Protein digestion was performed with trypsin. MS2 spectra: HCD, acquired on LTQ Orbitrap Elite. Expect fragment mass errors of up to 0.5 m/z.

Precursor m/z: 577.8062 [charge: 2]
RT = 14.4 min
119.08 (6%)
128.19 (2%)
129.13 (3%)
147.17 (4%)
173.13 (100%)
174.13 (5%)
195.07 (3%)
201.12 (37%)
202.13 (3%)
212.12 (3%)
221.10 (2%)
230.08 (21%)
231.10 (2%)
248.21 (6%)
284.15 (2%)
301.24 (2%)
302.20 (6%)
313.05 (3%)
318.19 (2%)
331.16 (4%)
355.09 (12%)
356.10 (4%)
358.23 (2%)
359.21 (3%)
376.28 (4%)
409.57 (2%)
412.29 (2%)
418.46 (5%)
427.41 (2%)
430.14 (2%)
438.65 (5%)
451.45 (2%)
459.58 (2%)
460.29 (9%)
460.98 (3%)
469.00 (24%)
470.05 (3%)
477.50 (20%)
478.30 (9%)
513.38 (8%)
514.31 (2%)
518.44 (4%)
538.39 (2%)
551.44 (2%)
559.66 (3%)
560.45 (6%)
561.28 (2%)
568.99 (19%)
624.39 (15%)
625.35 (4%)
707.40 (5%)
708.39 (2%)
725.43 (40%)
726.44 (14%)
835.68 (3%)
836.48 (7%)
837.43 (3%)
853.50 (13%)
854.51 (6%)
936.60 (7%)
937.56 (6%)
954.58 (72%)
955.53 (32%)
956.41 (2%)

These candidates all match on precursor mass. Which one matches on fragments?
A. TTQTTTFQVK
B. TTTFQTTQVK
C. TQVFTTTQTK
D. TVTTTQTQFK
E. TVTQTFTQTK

Option E. b and y ions that find a matching peak: 3 for A, 2 for B, 5 for C, 8 for D and 13 for E.

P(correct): 99%
Ion assignments: {"173.13": "a2", "954.58": "y8", "725.43": "y6", "201.12": "b2", "955.53": "y8 iso1", "469.00": "y8-H2O++", "477.50": "y4 or y8++", "568.99": "precursor-H2O++", "624.39": "y5", "726.44": "y6 iso1", "853.50": "y7", "460.29": "y4-NH3", "513.38": "b5-H2O", "836.48": "y7-NH3", "936.60": "y8-H2O", "302.20": "b3", "854.51": "y7 iso1", "248.21": "y2", "707.40": "y6-H2O", "625.35": "y5 iso1", "147.17": "y1", "376.28": "y3", "129.13": "y1-H2O", "359.21": "y3-NH3", "837.43": "y7-NH3 iso1", "427.41": "y7++", "412.29": "b4-H2O", "358.23": "y3-H2O", "284.15": "b3-H2O"}